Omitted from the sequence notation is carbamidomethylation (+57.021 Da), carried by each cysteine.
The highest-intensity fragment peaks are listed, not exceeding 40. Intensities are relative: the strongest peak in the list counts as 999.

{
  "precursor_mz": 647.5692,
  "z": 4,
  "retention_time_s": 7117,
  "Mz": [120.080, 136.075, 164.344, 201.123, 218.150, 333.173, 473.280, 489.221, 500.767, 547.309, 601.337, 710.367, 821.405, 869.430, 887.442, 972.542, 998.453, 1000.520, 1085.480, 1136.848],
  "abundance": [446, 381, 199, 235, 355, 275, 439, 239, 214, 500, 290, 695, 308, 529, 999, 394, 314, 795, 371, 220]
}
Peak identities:
887.442,b8
1000.520,b9
710.367,y6
869.430,b8-H2O
547.309,y5
136.075,imm(Y)
1085.480,y9
218.150,y2
998.453,y8
821.405,y7-NH3
333.173,y3
489.221,b4
201.123,y2-NH3
500.767,b9++
Top candidate: [Carbamyl]-GMTRPLSTLISSSQSCQYTLDAK [low]

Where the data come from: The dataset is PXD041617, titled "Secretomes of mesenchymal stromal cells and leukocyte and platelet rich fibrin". Species of origin: Homo sapiens. Experimental condition: material: L-PRF conditioned medium; extract: conditioned medium, 3 kDa ultrafiltration. Digestion protease: trypsin. Which instrument and fragmentation? LTQ Orbitrap Elite and HCD.